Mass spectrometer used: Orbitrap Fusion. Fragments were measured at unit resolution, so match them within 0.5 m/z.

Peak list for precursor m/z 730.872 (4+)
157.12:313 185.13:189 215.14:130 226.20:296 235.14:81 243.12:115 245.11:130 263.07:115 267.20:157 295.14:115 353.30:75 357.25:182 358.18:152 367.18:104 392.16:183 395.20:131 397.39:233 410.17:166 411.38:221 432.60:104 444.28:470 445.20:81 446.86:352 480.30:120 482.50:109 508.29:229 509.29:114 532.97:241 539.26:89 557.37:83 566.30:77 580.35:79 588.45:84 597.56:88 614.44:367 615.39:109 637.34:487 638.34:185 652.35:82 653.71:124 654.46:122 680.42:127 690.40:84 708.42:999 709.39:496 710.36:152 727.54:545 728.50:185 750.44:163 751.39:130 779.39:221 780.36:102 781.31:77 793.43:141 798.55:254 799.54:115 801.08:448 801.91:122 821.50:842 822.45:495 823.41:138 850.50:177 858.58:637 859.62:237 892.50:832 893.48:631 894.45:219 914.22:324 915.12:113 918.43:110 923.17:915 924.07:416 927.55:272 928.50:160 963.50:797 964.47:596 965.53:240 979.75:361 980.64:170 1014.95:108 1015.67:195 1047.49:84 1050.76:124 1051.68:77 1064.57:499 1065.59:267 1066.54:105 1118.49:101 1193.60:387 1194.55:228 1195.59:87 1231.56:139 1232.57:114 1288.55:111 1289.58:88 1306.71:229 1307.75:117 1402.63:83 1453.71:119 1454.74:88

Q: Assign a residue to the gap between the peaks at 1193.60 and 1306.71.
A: Gap 113.11: leucine or isoleucine (L/I), residue mass 113.08.

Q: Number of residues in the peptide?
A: The peptide has 27 residues.

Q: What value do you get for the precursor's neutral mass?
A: First m/z − 1.00728, then × 4: 2919.459 Da.

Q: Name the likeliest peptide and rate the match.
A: AADHLEALAAIEDFFLEHEALGISMAK[Label:13C(6)15N(2)] [99%]

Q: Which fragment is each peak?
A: y2 226.20 | y3 357.25 | a4 367.18 | b4 395.20 | b8(2+) 411.38 | y4 444.28 | y4 13C 445.20 | b9(2+) 446.86 | a5 480.30 | b10(2+) 482.50 | b5 508.29 | y10(2+) 532.97 | y5 557.37 | y11(2+) 597.56 | y6 614.44 | y6 13C 615.39 | b6 637.34 | b6 13C 638.34 | a7 680.42 | b7-H2O 690.40 | b7 708.42 | b7 13C 709.39 | y7 or y13(2+) 727.54 | a8 793.43 | y8 798.55 | y8 13C 799.54 | y14(2+) 801.08 | b8 821.50 | b8 13C 822.45 | y15(2+) 858.58 | b9 892.50 | y16(2+) 923.17 | y9 927.55 | y9 13C 928.50 | b10 963.50 | b10 13C 964.47 | y17(2+) 979.75 | y19(2+) 1050.76 | y10 1064.57 | y10 13C 1065.59 | y11 1193.60 | y11 13C 1194.55 | y12 1306.71 | y12 13C 1307.75 | y13 1453.71 | y13 13C 1454.74

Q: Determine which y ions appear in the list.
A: y2, y3, y4, y5, y6, y8, y9, y10, y11, y12, y13, y14, y15, y16, y17 and y19.

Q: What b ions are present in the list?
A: b4, b5, b6, b7, b8, b9 and b10.

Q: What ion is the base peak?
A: m/z 708.42 = b7; the first 7 residues (AADHLEA), charge 1+.